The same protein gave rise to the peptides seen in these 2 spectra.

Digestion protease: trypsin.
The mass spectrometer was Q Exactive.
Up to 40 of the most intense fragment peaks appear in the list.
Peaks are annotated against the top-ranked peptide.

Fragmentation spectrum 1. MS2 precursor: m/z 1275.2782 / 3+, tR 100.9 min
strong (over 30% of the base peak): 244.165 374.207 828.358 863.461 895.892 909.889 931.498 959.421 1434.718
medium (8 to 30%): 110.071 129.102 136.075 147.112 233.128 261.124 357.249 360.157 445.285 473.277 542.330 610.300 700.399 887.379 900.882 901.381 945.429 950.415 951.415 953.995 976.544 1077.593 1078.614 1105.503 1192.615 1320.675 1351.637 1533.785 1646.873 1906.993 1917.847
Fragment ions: y1 +K (147.11), y2 +P (244.17), y3 +L (357.25), y5 +GQ (542.33), y7 +GT (700.40), y8 +Y (863.46), y9 +L (976.54), y10 +T (1077.59), y11 +D (1192.62), y12 +Q (1320.68), y13 +N (1434.72), y14 +V (1533.79), y15 +L (1646.87), y17 +PY (1906.99), y17++ (954.00), b3 +MLD (360.16), b5 +LH (610.30), b9 (1105.50), b14++ (828.36), b15++ +Y (909.89), b16 +V (1917.85), b16++ (959.42), y1-H2O (129.10), y24-NH3++ (1351.64), b8-NH3 (951.42), b15-H2O++ (900.88), b15-NH3++ (901.38), b16-H2O++ (950.42), internal PY-CO (233.13), internal PY (261.12), internal PYL (374.21), internal VPYL (473.28), immonium H (110.07), immonium Y (136.08)
Call: MLDLHTEQHGYSENYVPYLVNQDTLYGTGQLPK
Certainty: 0.99
Close rivals: n/a

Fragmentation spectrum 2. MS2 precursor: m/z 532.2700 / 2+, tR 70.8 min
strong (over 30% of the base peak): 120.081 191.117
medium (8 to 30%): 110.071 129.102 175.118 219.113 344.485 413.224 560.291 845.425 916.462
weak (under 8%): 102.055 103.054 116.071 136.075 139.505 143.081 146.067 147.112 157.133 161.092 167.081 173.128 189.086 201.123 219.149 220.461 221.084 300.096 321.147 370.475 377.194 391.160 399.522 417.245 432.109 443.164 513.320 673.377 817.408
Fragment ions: y1 +R (175.12), y3 +HT (413.22), y4 +F (560.29), y5 +L (673.38), y7 +GD (845.43), y8 +A (916.46), b2 +FA (219.11), b4 +GD (391.16), a2 (191.12), immonium H (110.07), immonium F (120.08)
Call: FAGDLFHTR
Certainty: 0.99
Close rivals: n/a

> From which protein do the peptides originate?
Serine--tRNA ligase (serS, P0A8L3, Escherichia coli).

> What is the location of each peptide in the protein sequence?
MLDLHTEQHGYSENYVPYLVNQDTLYGTGQLPK (180-212), FAGDLFHTR (213-221).

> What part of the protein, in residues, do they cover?
Coverage: 42 of 430 residues, 10%.